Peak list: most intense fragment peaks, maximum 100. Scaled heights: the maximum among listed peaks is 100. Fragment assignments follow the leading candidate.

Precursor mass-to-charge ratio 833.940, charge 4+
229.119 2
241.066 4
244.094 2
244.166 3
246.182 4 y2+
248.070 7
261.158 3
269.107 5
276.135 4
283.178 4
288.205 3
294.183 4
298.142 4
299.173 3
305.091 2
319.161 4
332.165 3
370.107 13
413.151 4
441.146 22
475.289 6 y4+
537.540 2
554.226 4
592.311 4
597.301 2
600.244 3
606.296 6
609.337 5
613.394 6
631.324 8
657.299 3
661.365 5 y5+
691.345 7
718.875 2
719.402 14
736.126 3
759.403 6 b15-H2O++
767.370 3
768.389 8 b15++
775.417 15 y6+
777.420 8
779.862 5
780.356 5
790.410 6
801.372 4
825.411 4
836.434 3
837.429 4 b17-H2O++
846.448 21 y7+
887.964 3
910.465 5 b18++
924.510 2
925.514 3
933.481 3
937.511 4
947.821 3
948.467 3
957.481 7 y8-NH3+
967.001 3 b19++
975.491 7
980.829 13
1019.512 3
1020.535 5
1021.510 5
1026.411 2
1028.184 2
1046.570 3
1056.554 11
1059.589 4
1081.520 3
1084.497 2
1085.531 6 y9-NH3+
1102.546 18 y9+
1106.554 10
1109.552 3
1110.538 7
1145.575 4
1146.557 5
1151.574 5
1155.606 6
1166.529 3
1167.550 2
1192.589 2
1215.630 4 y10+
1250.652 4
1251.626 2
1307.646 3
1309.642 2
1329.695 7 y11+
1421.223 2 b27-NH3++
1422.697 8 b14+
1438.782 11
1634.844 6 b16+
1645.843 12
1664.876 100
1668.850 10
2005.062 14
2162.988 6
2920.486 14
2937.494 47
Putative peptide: ASAGDSEPQNRPVLIVGQLANLQQANWTQVK
Certainty: 90%
Molecular formula: C144H234N44O47
Theoretical neutral mass: 3331.7273 Da
Explained intensity: 20%
Bond coverage: 13 of 30
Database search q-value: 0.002
Protein: Aminopeptidase-like 1 (npepl1, Q561T4)
Protein's organism: Danio rerio
Precursor neutral mass: 3331.731 Da

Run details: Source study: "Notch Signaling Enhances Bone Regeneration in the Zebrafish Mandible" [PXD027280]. Species of origin: Danio rerio. Conditions of this sample: material: regenerating mandible tissue. The digesting enzyme was trypsin. The measurements were made on Q Exactive HF. Charge deconvolution was applied to those fragments whose charge was readable.